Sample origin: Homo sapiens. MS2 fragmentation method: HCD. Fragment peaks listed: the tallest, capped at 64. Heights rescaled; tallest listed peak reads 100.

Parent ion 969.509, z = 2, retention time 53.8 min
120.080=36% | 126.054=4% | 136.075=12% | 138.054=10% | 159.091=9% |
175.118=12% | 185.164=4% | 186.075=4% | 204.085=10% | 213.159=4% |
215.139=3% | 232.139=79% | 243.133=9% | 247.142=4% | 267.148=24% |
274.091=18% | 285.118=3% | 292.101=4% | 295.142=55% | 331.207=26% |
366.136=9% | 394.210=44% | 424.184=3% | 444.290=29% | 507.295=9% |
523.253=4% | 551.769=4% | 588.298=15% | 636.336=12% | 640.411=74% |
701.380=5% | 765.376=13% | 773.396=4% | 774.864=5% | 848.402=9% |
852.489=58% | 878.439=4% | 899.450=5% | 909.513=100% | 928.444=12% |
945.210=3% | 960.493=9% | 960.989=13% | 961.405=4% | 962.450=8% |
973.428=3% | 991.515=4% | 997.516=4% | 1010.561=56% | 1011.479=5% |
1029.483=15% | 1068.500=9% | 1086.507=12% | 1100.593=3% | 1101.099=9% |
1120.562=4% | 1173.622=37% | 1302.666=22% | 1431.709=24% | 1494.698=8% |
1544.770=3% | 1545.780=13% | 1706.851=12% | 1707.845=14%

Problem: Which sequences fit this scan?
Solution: FFVIEEYTGPDPVLVGR [almost certain, 99%]

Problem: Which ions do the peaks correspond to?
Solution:
120.080	immonium F
136.075	immonium Y
175.118	y(1)
185.164	internal VI-CO
213.159	internal VI
215.139	internal IE-CO
232.139	y(2)
243.133	internal IE
247.142	internal FV
267.148	a(2)
295.142	b(2)
331.207	y(3)
394.210	b(3)
444.290	y(4)
507.295	b(4)
636.336	b(5)
640.411	y(6)
765.376	b(6)
852.489	y(8)
909.513	y(9)
928.444	b(7)
960.493	precursor-H2O(2+)
960.989	precursor-NH3(2+)
1010.561	y(10)
1011.479	b(8)-H2O
1029.483	b(8)
1068.500	b(9)-H2O
1086.507	b(9)
1173.622	y(11)
1302.666	y(12)
1431.709	y(13)
1494.698	b(13)
1544.770	y(14)
1706.851	b(15)
1707.845	b(15) isotope

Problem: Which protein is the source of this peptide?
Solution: Cadherin-11 (CDH11, P55287), residues 60 to 76.

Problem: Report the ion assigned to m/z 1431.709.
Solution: That peak, m/z 1431.709, is y(13): the last 13 residues (EEYTGPDPVLVGR), charge 1+.